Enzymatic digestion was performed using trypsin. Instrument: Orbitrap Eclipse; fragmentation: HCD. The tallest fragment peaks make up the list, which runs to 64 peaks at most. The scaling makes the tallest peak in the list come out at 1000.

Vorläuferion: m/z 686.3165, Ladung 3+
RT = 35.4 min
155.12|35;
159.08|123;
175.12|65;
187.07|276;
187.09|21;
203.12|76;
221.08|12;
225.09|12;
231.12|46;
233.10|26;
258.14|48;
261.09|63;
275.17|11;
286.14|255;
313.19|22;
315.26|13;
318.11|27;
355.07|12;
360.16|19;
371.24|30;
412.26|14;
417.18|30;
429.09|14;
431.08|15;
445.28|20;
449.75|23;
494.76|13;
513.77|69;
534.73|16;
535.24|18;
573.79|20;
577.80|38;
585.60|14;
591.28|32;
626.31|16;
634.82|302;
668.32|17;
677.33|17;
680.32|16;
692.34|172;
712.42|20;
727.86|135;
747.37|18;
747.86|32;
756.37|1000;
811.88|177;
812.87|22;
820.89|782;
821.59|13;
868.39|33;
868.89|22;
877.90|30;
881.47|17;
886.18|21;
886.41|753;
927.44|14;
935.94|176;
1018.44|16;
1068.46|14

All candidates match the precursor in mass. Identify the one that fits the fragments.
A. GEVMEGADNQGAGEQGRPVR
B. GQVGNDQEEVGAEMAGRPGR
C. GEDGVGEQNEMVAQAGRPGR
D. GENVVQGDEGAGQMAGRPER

(A)
Matched b and y ions per candidate: 16 for A, 1 for B, 3 for C and 3 for D.

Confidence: 0.99
Peak identities: 159.08 = a2, 175.12 = y1, 187.07 = b2, 203.12 = int. VM-CO, 231.12 = int. VM, 233.10 = int. ME-CO, 258.14 = a3, 261.09 = int. ME, 286.14 = b3, 318.11 = int. MEG, 371.24 = y3, 417.18 = b4, 449.75 = y8^2, 513.77 = y10^2, 577.80 = y11^2, 591.28 = y17^3, 626.31 = y12-NH3^2, 634.82 = y12^2, 680.32 = parent-H2O^3, 692.34 = y13^2, 712.42 = y6, 727.86 = y14^2, 747.86 = y15-NH3^2, 756.37 = y15^2, 811.88 = y16-H2O^2, 820.89 = y16^2, 877.90 = y17-NH3^2, 886.41 = y17^2, 935.94 = y18^2